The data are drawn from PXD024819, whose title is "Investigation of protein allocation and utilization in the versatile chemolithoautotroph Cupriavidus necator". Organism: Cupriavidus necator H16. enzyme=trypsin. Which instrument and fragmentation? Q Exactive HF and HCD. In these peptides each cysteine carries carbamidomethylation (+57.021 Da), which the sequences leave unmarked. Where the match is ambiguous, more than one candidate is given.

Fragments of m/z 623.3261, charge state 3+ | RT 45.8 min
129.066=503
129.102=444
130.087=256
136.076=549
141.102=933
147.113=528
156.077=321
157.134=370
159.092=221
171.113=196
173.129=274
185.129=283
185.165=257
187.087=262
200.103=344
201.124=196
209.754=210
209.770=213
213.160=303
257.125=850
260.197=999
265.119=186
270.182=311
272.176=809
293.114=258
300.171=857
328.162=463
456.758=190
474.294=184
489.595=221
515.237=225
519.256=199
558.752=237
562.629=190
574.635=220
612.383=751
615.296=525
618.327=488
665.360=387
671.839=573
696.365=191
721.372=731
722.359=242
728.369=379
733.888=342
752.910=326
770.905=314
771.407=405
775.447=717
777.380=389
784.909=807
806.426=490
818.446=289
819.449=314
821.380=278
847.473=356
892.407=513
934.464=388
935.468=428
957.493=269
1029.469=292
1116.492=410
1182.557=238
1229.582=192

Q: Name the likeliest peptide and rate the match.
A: GAQAVVLLSHN(deam)GMDVDLK - 99%

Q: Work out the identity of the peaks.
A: b2 129.066, y1-H2O 129.102, y1-NH3 130.087, y1 147.113, b3 257.125, y2 260.197, internal-AVV 270.182, b4 328.162, y4 474.294, y9^2+ 515.237, y10^2+ 558.752, y11^2+ 615.296, y12^2+ 671.839, y13^2+ 721.372, y14^2+ 770.905, y14^2+ M+1 771.407, y7 777.380, y15^2+ 806.426, y8 892.407, y9 1029.469, y10 1116.492, y11 1229.582

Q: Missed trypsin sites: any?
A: Missed sites: 0.

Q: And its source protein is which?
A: 5'-Nucleotidase/2',3'-cyclic phosphodiesterase or related esterase (soxB, Q0K5V0), residues 267 to 284.